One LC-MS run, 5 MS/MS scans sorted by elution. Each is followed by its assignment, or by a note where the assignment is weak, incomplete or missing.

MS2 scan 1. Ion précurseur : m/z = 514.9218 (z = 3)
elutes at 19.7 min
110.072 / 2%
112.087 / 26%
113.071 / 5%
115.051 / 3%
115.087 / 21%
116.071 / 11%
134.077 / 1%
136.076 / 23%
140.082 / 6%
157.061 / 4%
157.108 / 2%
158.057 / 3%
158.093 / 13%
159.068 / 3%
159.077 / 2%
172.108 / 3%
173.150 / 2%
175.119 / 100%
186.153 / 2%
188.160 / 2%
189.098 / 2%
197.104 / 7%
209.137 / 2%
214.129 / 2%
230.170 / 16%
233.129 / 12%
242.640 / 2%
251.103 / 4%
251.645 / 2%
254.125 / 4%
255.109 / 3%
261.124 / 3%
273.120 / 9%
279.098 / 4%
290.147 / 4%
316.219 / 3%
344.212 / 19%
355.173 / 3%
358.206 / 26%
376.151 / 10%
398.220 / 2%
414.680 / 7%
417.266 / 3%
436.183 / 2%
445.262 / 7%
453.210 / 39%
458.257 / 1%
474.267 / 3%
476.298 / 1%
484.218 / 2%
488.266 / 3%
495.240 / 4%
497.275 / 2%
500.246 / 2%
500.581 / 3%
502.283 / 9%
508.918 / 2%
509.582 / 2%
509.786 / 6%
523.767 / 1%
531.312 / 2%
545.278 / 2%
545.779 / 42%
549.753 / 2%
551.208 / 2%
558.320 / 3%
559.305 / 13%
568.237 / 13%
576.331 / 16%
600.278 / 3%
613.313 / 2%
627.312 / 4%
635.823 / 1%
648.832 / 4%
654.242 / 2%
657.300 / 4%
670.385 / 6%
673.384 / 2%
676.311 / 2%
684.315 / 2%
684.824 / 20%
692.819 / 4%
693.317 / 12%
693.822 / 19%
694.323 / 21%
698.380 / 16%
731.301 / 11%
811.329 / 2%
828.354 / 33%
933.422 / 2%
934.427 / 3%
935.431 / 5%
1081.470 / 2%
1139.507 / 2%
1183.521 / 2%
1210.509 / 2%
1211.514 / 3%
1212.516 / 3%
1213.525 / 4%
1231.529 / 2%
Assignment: (tmt)-NTGGRPYDYDR, 99%
PTMs: a TMT 6/10/11-plex tag on the N-terminus; Elemental formula: C63[13C]4H100N19[15N]O22; Precursor error: +0.7 ppm; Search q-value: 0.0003; From protein: Heterogeneous nuclear ribonucleoprotein A1a (hnrnpa1b, I3K2T0); Residues: 200-210; Taxon: Oreochromis niloticus; Neutral mass: 1541.744 Da
Interpreted peaks:
ion	m/z
y1	175.119
b8 2+	545.779
y3	453.210
y6	828.354
immonium R-NH3	112.087
b5 2+	358.206
immonium Y	136.076
b10 2+	684.824
b1	344.212
b5-NH3	698.380
cleaved tag	230.170
b4	559.305
y1-NH3	158.093
y4	568.237
internal PY-CO	233.129
y5	731.301
internal PYD	376.151
b3	502.283
y2-NH3	273.120
b2	445.262
y6 2+	414.680
internal YD-CO	251.103
b9 2+	627.312
y2	290.147
internal YD	279.098
internal GG	115.051
a2	417.266
internal PY	261.124
a1	316.219
b7 2+	488.266
y10 2+	600.278
y1-H2O	157.108
internal PYDYD	654.242
y7-NH3 2+	484.218
y3-NH3	436.183
precursor-H2O 3+	508.918
y6-NH3	811.329
b6-NH3 2+	398.220
b10-NH3 2+	676.311
a4	531.312
y4-NH3	551.208
internal GR	214.129
y9 2+	549.753
y9-NH3	1081.470
internal TG	159.077

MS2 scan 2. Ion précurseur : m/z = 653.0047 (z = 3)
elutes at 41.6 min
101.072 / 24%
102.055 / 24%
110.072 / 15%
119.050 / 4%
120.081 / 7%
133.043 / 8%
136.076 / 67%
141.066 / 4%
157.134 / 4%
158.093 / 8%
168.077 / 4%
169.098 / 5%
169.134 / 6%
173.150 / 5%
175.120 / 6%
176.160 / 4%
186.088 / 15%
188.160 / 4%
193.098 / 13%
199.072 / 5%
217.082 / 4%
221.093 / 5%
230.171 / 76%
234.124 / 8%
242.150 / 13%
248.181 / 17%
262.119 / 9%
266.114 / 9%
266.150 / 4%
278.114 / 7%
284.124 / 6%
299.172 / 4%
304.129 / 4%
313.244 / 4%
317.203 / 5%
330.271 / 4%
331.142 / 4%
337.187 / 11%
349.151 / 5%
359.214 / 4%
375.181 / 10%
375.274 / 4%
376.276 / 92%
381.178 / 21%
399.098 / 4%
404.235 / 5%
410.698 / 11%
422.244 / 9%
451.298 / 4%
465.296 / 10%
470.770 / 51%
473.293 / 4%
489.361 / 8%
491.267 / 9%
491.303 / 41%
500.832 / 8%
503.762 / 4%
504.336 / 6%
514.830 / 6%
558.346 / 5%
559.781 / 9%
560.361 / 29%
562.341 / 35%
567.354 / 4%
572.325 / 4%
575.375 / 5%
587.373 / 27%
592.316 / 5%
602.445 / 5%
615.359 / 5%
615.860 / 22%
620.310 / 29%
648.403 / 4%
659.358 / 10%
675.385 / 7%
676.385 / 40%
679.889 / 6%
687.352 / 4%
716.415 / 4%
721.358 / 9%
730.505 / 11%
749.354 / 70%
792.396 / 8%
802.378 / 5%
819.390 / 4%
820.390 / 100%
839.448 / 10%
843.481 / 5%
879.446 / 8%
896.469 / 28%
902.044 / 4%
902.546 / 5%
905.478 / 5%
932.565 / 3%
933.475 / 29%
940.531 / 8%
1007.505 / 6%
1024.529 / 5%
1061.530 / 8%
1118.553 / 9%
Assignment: (tmt)-SSSEEALQGYNADK(tmt), 99%
PTMs: a TMT 6/10/11-plex tag on the N-terminus and a TMT 6/10/11-plex tag on K14; Elemental formula: C77[13C]8H135N19[15N]2O31; Precursor error: +4.1 ppm; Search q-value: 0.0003; From protein: NACHT domain-containing protein (I3KL60); Residues: 433-446; Taxon: Oreochromis niloticus; Neutral mass: 1955.992 Da
Interpreted peaks:
ion	m/z
b6	820.390
y1	376.276
cleaved tag	230.171
b5	749.354
immonium Y	136.076
y2	491.303
y4	676.385
y3	562.341
b4	620.310
b7	933.475
y6	896.469
immonium E	102.055
immonium Q	101.072
internal QG	186.088
internal GY-CO	193.098
internal LQ	242.150
y4-NH3	659.358
y5	839.448
b3	491.267
b9	1118.553
a5	721.358
a6	792.396
y6-NH3	879.446
internal QG-CO	158.093
b8	1061.530
internal YN	278.114
y7-NH3	1007.505
b6-H2O	802.378
internal QGY	349.151
a4	592.316
internal GY	221.093
b2	404.235
y7	1024.529
internal SE-H2O	199.072
a7	905.478
b1	317.203
internal LQG	299.172
internal SE	217.082
y7-H2O 2+	503.762
y2-H2O	473.293

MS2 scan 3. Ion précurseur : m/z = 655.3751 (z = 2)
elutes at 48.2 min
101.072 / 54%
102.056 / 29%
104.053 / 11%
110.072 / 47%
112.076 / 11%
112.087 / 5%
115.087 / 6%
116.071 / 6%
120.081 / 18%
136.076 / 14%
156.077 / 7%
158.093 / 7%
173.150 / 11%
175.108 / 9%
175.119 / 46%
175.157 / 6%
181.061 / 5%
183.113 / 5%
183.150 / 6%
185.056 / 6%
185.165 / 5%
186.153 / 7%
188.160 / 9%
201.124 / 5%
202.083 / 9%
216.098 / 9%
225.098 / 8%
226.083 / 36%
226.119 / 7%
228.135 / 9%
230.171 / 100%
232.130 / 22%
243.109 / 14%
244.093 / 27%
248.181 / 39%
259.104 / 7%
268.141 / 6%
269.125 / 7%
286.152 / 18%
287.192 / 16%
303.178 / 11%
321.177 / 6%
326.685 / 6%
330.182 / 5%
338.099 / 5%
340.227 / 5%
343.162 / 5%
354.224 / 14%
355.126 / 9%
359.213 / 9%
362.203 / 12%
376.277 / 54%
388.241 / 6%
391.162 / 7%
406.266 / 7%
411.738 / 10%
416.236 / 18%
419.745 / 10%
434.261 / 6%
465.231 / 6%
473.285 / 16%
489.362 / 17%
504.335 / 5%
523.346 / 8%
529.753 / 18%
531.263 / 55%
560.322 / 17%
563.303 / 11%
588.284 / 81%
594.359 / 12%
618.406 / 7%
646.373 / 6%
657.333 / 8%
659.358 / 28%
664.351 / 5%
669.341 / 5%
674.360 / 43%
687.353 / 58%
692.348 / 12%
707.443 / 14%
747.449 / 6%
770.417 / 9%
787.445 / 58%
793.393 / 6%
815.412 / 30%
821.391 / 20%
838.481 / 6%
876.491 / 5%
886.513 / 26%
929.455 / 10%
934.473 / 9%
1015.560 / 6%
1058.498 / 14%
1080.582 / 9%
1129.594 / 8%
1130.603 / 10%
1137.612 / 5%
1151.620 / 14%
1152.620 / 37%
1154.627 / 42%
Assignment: (tmt)-GFEEEIK(tmt), 45% / (tmt)-GFEEELK(tmt), 45%
Neutral mass: 1308.736 Da
Interpreted peaks (top candidate):
ion	m/z
cleaved tag	230.171
y1	376.277
immonium E	102.056
b5	821.391
immonium F	120.081
y2	489.362
b1	287.192
b4	692.348
b3	563.303
b6	934.473
y3	618.406
a2	406.266
b2	434.261
y4	747.449
a5	793.393
precursor-H2O 2+	646.373
y5	876.491
a4	664.351

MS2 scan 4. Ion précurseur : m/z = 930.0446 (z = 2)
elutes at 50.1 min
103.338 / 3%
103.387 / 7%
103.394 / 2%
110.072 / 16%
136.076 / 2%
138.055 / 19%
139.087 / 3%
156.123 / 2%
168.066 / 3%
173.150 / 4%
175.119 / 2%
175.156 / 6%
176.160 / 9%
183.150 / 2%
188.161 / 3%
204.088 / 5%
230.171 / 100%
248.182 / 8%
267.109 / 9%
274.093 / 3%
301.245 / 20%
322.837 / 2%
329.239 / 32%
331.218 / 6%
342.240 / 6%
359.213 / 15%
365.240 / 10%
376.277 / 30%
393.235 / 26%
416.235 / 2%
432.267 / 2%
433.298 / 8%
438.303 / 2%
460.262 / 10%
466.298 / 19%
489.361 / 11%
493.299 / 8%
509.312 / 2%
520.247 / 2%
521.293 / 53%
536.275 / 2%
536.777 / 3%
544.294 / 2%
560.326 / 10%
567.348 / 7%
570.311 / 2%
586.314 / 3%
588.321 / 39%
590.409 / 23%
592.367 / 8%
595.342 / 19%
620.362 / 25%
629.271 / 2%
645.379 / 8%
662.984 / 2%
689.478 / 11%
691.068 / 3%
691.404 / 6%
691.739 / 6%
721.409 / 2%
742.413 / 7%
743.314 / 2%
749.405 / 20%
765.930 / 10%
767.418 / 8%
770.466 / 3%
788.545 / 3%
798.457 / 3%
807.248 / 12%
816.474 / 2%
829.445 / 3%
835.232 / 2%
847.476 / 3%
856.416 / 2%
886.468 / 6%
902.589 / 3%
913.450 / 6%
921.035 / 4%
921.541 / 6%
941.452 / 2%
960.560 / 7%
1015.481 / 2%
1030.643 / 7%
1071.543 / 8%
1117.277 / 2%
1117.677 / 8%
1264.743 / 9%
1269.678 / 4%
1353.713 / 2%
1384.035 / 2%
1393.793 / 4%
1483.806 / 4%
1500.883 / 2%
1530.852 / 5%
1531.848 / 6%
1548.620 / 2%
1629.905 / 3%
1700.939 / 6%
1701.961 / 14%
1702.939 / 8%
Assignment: (tmt)-VHEFSGANVVTLK(tmt), 99%
PTMs: a TMT 6/10/11-plex tag on the N-terminus and a TMT 6/10/11-plex tag on K13; Elemental formula: C79[13C]8H141N19[15N]2O23; Precursor error: +1.5 ppm; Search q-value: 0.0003; From protein: Thioredoxin (LOC100690837, I3K546); Residues: 88-100; Taxon: Oreochromis niloticus; Neutral mass: 1858.075 Da
Interpreted peaks:
ion	m/z
cleaved tag	230.171
b1	329.239
y1	376.277
y3	590.409
a1	301.245
b2	466.298
b3	595.342
immonium H	110.072
y4	689.478
y2	489.361
y12 2+	765.930
y10	1264.743
y9	1117.677
b8	1071.543
b4	742.413
y8	1030.643
a3	567.348
precursor-NH3 2+	921.541
y12 isotope	1531.848
b6	886.468
y12	1530.852
b10	1269.678
b12	1483.806
precursor-H2O 2+	921.035
y11	1393.793
y6	902.589
b5	829.445
y5	788.545
b11-NH3	1353.713
a2	438.303
b8 2+	536.275

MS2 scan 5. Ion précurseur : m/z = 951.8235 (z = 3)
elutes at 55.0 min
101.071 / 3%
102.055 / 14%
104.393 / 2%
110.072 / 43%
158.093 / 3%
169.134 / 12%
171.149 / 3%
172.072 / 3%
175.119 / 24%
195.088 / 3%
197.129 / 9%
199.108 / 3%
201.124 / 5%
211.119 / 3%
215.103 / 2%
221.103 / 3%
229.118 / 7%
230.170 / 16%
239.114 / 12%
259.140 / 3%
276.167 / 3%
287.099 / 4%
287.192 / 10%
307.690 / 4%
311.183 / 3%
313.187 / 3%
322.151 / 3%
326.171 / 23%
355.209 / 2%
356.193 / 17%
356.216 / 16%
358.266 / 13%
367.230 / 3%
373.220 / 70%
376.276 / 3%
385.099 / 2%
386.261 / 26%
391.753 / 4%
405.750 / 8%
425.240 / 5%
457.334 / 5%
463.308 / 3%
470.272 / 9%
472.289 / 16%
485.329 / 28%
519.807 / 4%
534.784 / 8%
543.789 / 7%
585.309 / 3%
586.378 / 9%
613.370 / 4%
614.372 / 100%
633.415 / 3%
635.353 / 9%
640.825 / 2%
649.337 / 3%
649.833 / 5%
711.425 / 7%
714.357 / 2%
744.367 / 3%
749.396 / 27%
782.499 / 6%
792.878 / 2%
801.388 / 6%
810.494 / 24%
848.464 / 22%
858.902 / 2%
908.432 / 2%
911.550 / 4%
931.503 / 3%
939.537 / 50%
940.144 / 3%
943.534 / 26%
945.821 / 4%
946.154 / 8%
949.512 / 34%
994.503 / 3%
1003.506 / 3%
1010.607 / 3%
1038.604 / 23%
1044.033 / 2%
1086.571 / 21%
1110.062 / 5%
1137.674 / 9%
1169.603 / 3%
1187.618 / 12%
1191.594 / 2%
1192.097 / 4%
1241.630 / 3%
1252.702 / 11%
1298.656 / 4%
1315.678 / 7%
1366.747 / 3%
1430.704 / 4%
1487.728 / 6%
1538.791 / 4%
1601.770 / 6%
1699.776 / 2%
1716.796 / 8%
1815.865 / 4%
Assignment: (tmt)-GVVEPVEVVDNGDQTHTVNYVPTR, 99%
PTMs: a TMT 6/10/11-plex tag on the N-terminus; Elemental formula: C121[13C]4H198N33[15N]O42; Precursor error: -0.7 ppm; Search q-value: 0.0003; From protein: Filamin A (flna, I3KN85); Residues: 1400-1423; Taxon: Oreochromis niloticus; Neutral mass: 2852.449 Da
Interpreted peaks:
ion	m/z
b4	614.372
y3	373.220
b7	939.537
immonium H	110.072
y8	949.512
b3	485.329
y6	749.396
b2	386.261
y1	175.119
b6	810.494
internal VEP	326.171
b8	1038.604
y7	848.464
y9	1086.571
y3-NH3	356.193
y4	472.289
cleaved tag	230.170
immonium E	102.055
a2	358.266
internal PV-CO	169.134
y10	1187.618
internal TH	239.114
b10	1252.702
b1	287.192
y5	635.353
internal PV	197.129
b9	1137.674
a4	586.378
y15	1716.796
precursor-NH3 3+	946.154
y9-H2O 2+	534.784
y9 2+	543.789
y11	1315.678
internal VE	229.118
b5	711.425
a6	782.499
y14 2+	801.388
y14	1601.770
y13	1487.728
internal VVEP	425.240
a3	457.334
internal TV	201.124
y11-NH3 2+	649.833
b19 2+	1110.062
b20 2+ isotope	1192.097
b13	1538.791
y11-NH3	1298.656
y16	1815.865
precursor-H2O 3+	945.821
internal DNG	287.099
y12	1430.704
b17-H2O 2+	994.503
y2	276.167
y2-NH3	259.140
internal PT	199.108
b11	1366.747
b17 2+	1003.506
y8-H2O	931.503
immonium Q	101.071
internal NG	172.072
internal TH-H2O	221.103
y1-NH3	158.093
internal TH-CO	211.119
y13 2+	744.367
y10-H2O	1169.603
a8	1010.607
y11-H2O 2+	649.337
y10-H2O 2+	585.309
b20 2+	1191.594
y15-NH3	1699.776
y15 2+	858.902
y3-H2O	355.209
y14-NH3 2+	792.878
b18-H2O 2+	1044.033
internal VD	215.103
y16 2+	908.432

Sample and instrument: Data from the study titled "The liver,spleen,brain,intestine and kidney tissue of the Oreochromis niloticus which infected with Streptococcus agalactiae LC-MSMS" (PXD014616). The sample analysed here came from Oreochromis niloticus niloticus. Nile tilapia were infected with a virulent Streptococcus agalactiae strain (HN016) or its attenuated passage-derived strain (YM001), alongside uninfected controls, to study how the pathogen causes acute meningitis. Host tissues were analysed by TMT-labelled quantitative proteomics with high-pH peptide fractionation. The sample: fraction: 5. The protein sample was treated with trypsin for digestion. Fragmentation: HCD; instrument: Q Exactive.